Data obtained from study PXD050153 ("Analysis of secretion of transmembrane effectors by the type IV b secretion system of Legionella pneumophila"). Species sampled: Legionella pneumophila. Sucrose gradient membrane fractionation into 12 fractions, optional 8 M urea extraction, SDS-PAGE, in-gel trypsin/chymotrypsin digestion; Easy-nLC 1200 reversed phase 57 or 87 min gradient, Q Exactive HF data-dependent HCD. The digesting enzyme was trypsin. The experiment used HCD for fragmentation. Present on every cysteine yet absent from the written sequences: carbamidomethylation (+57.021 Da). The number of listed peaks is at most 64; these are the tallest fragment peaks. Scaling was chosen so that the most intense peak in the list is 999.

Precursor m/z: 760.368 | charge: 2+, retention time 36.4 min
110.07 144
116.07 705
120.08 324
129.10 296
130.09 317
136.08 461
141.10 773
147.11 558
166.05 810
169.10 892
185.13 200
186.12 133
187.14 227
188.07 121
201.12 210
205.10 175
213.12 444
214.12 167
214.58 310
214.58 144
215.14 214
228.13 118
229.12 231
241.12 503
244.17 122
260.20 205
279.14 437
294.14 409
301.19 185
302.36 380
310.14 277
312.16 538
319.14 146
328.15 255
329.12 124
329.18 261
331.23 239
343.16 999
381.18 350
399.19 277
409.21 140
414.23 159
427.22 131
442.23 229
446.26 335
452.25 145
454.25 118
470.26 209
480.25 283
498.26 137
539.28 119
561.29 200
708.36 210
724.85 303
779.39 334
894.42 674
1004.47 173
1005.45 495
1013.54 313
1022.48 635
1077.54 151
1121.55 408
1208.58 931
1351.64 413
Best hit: APE(me)SVQDAFDDAIK, 0.90
Modified residues: methylation on E3 | Formula: C66H102N16O25 | Monoisotopic mass: 1518.7202 Da | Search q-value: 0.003 | Source protein: Protein HflK (hflK, A0A378K252)
Peak assignments:
147.11	y1 +K
260.20	y2 +I
331.23	y3 +A
446.26	y4 +D
561.29	y5 +D
708.36	y6 +F
779.39	y7 +A
894.42	y8 +D
1022.48	y9 +Q
1121.55	y10 +V
1208.58	y11 +S
1351.64	y12 +E(me)
724.85	y13^2 +P
169.10	b2 +AP
312.16	b3 +E(me)
399.19	b4 +S
498.26	b5 +V
129.10	y1-H2O
130.09	y1-NH3
1004.47	y9-H2O
1005.45	y9-NH3
294.14	b3-H2O
381.18	b4-H2O
480.25	b5-H2O
141.10	a2
470.26	a5
185.13	int AI
213.12	int PE(me)-CO
228.13	int VQ
241.12	int PE(me)
310.14	int PE(me)S-H2O
328.15	int PE(me)S
343.16	int VQD
427.22	int PE(me)SV
120.08	Imm-F